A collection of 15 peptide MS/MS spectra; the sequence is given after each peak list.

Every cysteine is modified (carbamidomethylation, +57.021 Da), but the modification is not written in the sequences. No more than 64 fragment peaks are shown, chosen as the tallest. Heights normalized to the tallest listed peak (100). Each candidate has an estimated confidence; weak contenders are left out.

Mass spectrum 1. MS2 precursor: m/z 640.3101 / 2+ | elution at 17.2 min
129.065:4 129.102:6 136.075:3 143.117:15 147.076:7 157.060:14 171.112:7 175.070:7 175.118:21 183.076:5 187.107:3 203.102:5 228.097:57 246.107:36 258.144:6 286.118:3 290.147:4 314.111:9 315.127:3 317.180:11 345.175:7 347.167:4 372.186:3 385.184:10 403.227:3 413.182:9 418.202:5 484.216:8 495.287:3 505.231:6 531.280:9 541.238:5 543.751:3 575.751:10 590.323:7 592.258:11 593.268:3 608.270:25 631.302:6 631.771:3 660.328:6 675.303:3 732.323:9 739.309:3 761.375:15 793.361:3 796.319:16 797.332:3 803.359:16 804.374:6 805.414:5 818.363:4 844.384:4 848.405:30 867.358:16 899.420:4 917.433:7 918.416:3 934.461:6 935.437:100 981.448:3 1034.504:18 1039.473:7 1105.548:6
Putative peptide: SSAVSSTEQLDR
How sure: 99%
Next best: none
Chemical formula: C50H86N16O23; Monoisotopic mass: 1278.6052 Da; Stretches of unproven order: E8-Q9
Peak assignments:
143.117	internal-AV-CO
147.076	a2
157.060	b2-H2O
171.112	internal-AV
175.070	b2
175.118	y1
187.107	internal-VS
228.097	b3-H2O
246.107	b3
258.144	internal-SAV
290.147	y2
317.180	a4
345.175	b4
372.186	y6-H2O^2
403.227	y3
631.302	precursor-H2O^2
660.328	y5
761.375	y6
848.405	y7
917.433	y8-H2O
918.416	y8-NH3
935.437	y8
1034.504	y9
1105.548	y10

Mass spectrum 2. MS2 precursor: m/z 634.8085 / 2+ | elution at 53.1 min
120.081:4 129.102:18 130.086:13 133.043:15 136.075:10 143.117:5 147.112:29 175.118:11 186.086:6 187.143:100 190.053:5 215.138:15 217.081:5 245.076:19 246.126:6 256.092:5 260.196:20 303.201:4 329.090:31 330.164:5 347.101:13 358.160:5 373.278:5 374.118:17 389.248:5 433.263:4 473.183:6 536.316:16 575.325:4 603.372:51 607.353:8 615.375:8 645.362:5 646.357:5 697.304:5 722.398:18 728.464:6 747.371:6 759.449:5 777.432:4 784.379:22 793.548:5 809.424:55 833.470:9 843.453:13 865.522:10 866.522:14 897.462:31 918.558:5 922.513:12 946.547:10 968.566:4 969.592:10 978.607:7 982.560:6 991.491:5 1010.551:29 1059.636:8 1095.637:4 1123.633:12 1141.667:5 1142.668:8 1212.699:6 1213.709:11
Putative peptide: EGCISWFTLR
How sure: 99%
Next best: none
Chemical formula: C57H85N15O16S; Monoisotopic mass: 1267.6019 Da; Stretches of unproven order: E1-C3, T8-L9
Peak assignments:
120.081	Imm-F
133.043	Imm-C(cam)
175.118	y1
329.090	b3-H2O
347.101	b3
389.248	y3
536.316	y4
722.398	y5
809.424	y6
922.513	y7

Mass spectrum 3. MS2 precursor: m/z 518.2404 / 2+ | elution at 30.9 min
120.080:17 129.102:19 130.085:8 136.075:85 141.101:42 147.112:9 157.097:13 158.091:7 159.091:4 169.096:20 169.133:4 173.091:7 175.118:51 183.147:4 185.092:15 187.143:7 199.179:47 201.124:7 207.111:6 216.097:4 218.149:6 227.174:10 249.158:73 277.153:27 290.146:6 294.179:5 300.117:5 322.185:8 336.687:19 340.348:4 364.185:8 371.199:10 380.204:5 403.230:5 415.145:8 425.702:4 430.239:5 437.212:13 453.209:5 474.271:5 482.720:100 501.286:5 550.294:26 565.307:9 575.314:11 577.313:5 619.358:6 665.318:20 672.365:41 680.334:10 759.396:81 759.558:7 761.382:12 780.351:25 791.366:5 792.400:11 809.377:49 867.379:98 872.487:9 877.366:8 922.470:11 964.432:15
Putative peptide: APSDDLFDR
How sure: 99%
Next best: none
Chemical formula: C44H66N12O17; Monoisotopic mass: 1034.4669 Da; Stretches of unproven order: none
Peak assignments:
120.080	Imm-F
141.101	a2
158.091	y1-NH3
169.096	b2
175.118	y1
290.146	y2
300.117	internal-PSD
415.145	internal-PSDD
437.212	y3
482.720	y8^2
550.294	y4
665.318	y5
780.351	y6
867.379	y7
964.432	y8

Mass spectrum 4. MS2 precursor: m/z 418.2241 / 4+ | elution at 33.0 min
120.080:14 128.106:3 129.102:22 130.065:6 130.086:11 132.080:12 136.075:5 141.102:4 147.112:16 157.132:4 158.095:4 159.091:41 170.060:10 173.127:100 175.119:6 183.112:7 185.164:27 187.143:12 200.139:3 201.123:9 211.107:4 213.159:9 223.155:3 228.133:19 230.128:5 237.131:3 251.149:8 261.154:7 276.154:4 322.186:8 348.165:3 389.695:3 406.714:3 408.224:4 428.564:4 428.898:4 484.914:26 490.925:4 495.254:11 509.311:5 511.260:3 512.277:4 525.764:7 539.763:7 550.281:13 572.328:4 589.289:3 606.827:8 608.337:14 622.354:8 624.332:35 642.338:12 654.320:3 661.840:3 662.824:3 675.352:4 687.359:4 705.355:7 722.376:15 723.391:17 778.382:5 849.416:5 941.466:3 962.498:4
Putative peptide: SLWALHLAHEHVEK
How sure: 99%
Next best: none
Chemical formula: C77H116N22O20; Monoisotopic mass: 1668.8736 Da; Stretches of unproven order: S1-L2, H9-E10, H11-V12
Peak assignments:
129.102	y1-H2O
130.065	y2-NH3^2
130.086	y1-NH3
147.112	y1
159.091	Imm-W
173.127	a2
183.112	b2-H2O
201.123	b2
276.154	y2
322.186	internal-ALH
389.695	y6^2
428.564	y11^3
428.898	y11^3 13C
495.254	y4-NH3
512.277	y4
550.281	y9^2
606.827	y10^2
642.338	y11^2
778.382	y6
849.416	y7
962.498	y8

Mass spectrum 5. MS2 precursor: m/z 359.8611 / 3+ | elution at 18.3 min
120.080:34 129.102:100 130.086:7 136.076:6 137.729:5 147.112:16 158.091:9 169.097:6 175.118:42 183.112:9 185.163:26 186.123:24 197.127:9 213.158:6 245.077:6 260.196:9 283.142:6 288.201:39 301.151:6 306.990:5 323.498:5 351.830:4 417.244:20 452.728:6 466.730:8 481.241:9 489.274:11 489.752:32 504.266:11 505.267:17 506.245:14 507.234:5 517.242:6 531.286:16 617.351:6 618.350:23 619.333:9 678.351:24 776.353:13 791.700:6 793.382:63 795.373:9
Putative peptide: VGKDFNEIR
How sure: 99%
Next best: none
Chemical formula: C47H76N14O15; Monoisotopic mass: 1076.5615 Da; Stretches of unproven order: G2-K3
Peak assignments:
120.080	Imm-F
129.102	a2
158.091	y1-NH3
175.118	y1
186.123	internal-GK
288.201	y2
301.151	internal-GKD
417.244	y3
452.728	y7-NH3^2
481.241	y8-NH3^2
489.752	y8^2
531.286	y4
678.351	y5
776.353	y6-NH3
793.382	y6

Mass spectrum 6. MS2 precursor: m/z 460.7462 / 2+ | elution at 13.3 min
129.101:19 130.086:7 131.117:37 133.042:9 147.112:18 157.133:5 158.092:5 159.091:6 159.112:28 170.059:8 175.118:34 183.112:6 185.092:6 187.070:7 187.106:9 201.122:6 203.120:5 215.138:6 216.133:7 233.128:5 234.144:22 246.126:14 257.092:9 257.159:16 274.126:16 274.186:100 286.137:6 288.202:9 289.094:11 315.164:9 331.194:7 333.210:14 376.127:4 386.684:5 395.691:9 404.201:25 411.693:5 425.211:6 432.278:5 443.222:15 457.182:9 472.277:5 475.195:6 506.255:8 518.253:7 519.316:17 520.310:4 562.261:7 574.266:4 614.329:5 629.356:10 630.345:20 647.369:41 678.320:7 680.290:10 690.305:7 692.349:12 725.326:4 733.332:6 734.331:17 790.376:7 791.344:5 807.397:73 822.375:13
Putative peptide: ICQSVVSK
How sure: 99%
Next best: none
Chemical formula: C38H69N11O13S; Monoisotopic mass: 919.4797 Da; Stretches of unproven order: none
Peak assignments:
129.101	y1-H2O
130.086	y1-NH3
133.042	Imm-C(cam)
147.112	y1
216.133	y2-H2O
234.144	y2
246.126	a2
274.126	b2
315.164	internal-QSV
333.210	y3
376.127	internal-CQS
395.691	y7-NH3^2
404.201	y7^2
432.278	y4
475.195	internal-CQSV
519.316	y5
629.356	y6-H2O
630.345	y6-NH3
647.369	y6
790.376	y7-NH3
807.397	y7

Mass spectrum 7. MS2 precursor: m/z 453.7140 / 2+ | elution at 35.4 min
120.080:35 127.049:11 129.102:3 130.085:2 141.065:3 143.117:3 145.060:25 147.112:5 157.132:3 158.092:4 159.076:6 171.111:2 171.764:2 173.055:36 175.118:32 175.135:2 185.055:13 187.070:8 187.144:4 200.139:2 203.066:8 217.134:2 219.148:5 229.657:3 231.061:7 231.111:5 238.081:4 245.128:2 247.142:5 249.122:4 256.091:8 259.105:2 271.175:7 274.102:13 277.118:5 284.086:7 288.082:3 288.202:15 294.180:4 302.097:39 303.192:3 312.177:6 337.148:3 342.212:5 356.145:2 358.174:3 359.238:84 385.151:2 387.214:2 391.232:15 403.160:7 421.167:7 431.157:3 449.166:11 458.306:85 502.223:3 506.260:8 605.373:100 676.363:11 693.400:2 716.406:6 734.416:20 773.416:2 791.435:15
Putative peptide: DDGIDPFK
How sure: 90%
Next best: none
Chemical formula: C40H59N9O15; Monoisotopic mass: 905.4131 Da; Stretches of unproven order: none
Peak assignments:
120.080	Imm-F
129.102	y1-H2O
130.085	y1-NH3
147.112	y1
203.066	a2
231.061	b2
288.082	b3
294.180	y2
391.232	y3
506.260	y4
676.363	y6

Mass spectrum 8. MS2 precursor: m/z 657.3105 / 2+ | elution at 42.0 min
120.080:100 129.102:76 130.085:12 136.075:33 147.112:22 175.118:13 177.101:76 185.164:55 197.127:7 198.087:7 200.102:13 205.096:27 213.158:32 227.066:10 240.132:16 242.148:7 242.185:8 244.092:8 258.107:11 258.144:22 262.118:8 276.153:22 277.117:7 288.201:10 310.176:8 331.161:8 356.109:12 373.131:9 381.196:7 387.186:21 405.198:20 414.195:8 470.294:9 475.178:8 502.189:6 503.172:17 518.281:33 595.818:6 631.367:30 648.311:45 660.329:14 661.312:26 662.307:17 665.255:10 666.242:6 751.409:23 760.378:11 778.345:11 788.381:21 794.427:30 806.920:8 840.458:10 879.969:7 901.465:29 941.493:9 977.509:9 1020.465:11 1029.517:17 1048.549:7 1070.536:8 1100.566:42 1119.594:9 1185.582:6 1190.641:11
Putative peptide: QDEFYIIEEK
How sure: 90%
Next best: none
Chemical formula: C60H88N12O21; Monoisotopic mass: 1312.6187 Da; Stretches of unproven order: Q1-D2
Peak assignments:
120.080	Imm-F
129.102	y1-H2O
130.085	y1-NH3
136.075	Imm-Y
147.112	y1
227.066	b2-NH3
244.092	b2
258.144	y2-H2O
276.153	y2
277.117	internal-EF
356.109	b3-NH3
373.131	b3
387.186	y3-H2O
405.198	y3
502.189	b4-H2O
503.172	b4-NH3
518.281	y4
631.367	y5
648.311	precursor-H2O^2
665.255	b5-H2O
666.242	b5-NH3
778.345	b6-H2O
794.427	y6
941.493	y7
1020.465	b8-H2O
1070.536	y8

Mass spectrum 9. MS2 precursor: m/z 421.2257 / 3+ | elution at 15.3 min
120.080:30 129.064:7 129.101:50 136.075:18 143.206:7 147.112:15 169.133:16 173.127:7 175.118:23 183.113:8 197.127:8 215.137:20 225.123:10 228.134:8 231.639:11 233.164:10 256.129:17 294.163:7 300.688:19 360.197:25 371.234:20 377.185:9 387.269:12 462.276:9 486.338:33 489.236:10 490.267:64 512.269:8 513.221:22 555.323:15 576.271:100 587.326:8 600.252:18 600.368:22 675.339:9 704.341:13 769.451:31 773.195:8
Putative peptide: KTM(ox)IPVSENAR
How sure: 99%
Next best: none
Chemical formula: C52H92N16O18S; Monoisotopic mass: 1260.6496 Da; Stretches of unproven order: K1-M3, N9-A10
Peak assignments:
175.118	y1
294.163	b5^2
360.197	y3
377.185	b3
462.276	a4
489.236	y4
490.267	b4
576.271	y5
587.326	b5
675.339	y6

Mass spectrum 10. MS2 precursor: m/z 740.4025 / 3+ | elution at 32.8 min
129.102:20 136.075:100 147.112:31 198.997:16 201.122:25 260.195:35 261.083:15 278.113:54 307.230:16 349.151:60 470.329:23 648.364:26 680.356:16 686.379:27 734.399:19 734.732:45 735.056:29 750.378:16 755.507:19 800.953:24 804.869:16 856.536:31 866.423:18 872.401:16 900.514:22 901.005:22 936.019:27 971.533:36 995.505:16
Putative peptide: YNAAAQHQTIQHTVVSPLLK
How sure: 90%
Next best: none
Chemical formula: C99H159N29O29; Monoisotopic mass: 2218.1859 Da; Stretches of unproven order: Y1-N2, A5-Q6, H7-H12, V14-S16, P17-L18
Peak assignments:
129.102	y1-H2O
136.075	Imm-Y
147.112	y1
201.122	internal-TV
260.195	y2
261.083	b2-NH3
278.113	b2
349.151	b3
470.329	y4
734.399	precursor-H2O^3
734.732	precursor-NH3^3
755.507	y7
800.953	y14^2
856.536	y8
866.423	b16-H2O^2
900.514	y16^2
936.019	y17^2
971.533	y18^2

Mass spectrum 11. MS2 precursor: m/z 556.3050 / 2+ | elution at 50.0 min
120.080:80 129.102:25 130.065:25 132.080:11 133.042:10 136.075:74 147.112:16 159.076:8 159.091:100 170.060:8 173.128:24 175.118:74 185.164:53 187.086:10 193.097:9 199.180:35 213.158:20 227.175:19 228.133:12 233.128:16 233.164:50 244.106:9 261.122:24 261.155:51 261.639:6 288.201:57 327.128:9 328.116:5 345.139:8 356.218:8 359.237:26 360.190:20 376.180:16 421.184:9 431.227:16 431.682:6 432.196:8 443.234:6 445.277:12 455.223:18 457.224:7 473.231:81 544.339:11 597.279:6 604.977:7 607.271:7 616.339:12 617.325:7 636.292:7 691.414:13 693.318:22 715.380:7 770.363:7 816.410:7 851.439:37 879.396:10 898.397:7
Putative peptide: FLCFVNIAK
How sure: 90%
Next best: none
Chemical formula: C53H82N12O12S; Monoisotopic mass: 1110.5896 Da; Stretches of unproven order: F1-L2, N6-A8
Peak assignments:
120.080	Imm-F
129.102	y1-H2O
133.042	Imm-C(cam)
147.112	y1
233.164	a2
261.155	b2
421.184	b3
445.277	y4
544.339	y5
691.414	y6
851.439	y7

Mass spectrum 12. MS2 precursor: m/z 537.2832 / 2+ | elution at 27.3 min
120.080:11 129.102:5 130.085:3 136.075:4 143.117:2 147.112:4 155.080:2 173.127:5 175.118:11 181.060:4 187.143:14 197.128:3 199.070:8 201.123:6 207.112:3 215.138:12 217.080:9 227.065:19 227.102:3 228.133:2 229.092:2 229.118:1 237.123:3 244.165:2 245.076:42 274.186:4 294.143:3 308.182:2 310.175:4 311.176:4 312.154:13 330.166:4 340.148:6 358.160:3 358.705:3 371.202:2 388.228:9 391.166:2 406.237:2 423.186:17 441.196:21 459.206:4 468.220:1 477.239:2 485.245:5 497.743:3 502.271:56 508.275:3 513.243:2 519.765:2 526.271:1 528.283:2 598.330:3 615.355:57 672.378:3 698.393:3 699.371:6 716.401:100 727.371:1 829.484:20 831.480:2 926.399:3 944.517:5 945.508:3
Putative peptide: EDITLNNVR
How sure: 99%
Next best: none
Chemical formula: C44H76N14O17; Monoisotopic mass: 1072.5513 Da; Stretches of unproven order: none
Peak assignments:
175.118	y1
187.143	internal-IT-CO
197.128	internal-IT-H2O
201.123	internal-DI-CO
215.138	internal-IT
217.080	a2
227.065	b2-H2O
228.133	internal-LN
229.092	internal-NN
229.118	internal-DI
245.076	b2
274.186	y2
308.182	y5^2
330.166	a3
340.148	b3-H2O
358.160	b3
358.705	y6^2
371.202	y3-NH3
388.228	y3
406.237	y7-H2O^2
441.196	b4-H2O
459.206	b4
485.245	y4-NH3
502.271	y4
598.330	y5-NH3
615.355	y5
698.393	y6-H2O
699.371	y6-NH3
716.401	y6
829.484	y7
944.517	y8

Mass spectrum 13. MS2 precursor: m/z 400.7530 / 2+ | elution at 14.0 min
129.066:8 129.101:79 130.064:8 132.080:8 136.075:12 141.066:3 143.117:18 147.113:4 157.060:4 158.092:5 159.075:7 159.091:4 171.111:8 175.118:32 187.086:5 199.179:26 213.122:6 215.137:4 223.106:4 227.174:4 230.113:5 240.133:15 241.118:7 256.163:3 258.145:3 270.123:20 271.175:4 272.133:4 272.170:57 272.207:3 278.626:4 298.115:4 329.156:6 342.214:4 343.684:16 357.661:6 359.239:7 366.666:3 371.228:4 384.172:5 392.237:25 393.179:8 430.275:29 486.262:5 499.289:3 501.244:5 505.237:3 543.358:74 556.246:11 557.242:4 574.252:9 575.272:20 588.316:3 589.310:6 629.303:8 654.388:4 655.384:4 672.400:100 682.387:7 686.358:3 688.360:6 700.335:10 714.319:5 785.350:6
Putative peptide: KELAAIR
How sure: 98%
Next best: none
Chemical formula: C35H65N11O10; Monoisotopic mass: 799.4916 Da; Stretches of unproven order: A5-I6
Peak assignments:
158.092	y1-NH3
175.118	y1
213.122	b4-NH3^2
240.133	b2-H2O
241.118	b2-NH3
256.163	internal-LAA
258.145	b2
271.175	y2-NH3
342.214	y3-NH3
359.239	y3
371.228	b3
392.237	precursor-NH3^2
430.275	y4
543.358	y5
654.388	y6-H2O
672.400	y6

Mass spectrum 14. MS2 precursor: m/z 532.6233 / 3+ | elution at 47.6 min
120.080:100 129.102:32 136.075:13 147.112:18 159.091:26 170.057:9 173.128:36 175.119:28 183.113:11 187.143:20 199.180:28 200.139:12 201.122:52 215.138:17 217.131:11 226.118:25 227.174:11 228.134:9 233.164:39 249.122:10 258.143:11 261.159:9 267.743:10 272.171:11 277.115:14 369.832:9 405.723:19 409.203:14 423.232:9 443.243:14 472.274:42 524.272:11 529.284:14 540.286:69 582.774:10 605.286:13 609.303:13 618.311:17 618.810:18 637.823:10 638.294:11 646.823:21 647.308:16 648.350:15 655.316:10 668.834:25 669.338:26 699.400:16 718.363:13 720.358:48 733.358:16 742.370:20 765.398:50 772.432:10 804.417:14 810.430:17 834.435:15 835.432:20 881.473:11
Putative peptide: TVGAFEILPQPGPNR
How sure: 99%
Next best: none
Chemical formula: C72H114N20O21; Monoisotopic mass: 1594.8467 Da; Stretches of unproven order: T1-V2, A4-E6, P9-Q10, G12-N14
Peak assignments:
120.080	Imm-F
173.128	a2
175.119	y1
183.113	b2-H2O
201.122	b2
228.134	internal-VGA
258.143	b3
443.243	y4
540.286	y5
605.286	b6
718.363	b7
765.398	y7

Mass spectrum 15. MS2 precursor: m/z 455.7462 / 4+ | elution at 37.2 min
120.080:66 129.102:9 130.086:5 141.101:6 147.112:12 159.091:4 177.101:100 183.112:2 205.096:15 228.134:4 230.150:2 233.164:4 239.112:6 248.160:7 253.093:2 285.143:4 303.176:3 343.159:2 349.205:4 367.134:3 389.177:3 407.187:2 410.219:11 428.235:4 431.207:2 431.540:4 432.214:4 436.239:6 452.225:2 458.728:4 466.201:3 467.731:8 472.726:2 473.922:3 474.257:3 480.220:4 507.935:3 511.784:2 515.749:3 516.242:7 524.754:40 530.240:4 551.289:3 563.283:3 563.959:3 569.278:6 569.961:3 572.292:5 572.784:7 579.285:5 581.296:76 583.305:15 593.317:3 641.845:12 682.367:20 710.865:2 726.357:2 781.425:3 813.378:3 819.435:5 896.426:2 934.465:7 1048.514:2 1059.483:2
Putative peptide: IWTHPYQLVLHEQR
How sure: 90%
Next best: none
Chemical formula: C85H126N24O21; Monoisotopic mass: 1818.9529 Da; Stretches of unproven order: I1-T3, Q7-L8, Q13-R14
Peak assignments:
159.091	Imm-W
285.143	y4^2
303.176	y2
428.235	y10^3
432.214	y3
473.922	y11^3
474.257	y11^3 13C
511.784	y8^2
569.278	y4
593.317	y9^2
641.845	y10^2
682.367	y5
781.425	y6

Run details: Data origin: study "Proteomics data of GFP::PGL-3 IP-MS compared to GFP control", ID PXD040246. Source organism: Caenorhabditis elegans. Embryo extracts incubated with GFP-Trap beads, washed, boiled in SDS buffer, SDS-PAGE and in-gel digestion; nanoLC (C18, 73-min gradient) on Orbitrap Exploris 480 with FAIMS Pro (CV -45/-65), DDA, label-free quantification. Recorded for this sample: material: embryos; treatment: heat stress (26 °C); extract: GFP-Trap immunoprecipitation. Digestion protease: trypsin. Precursors were fragmented using HCD; instrument: Orbitrap Exploris 480.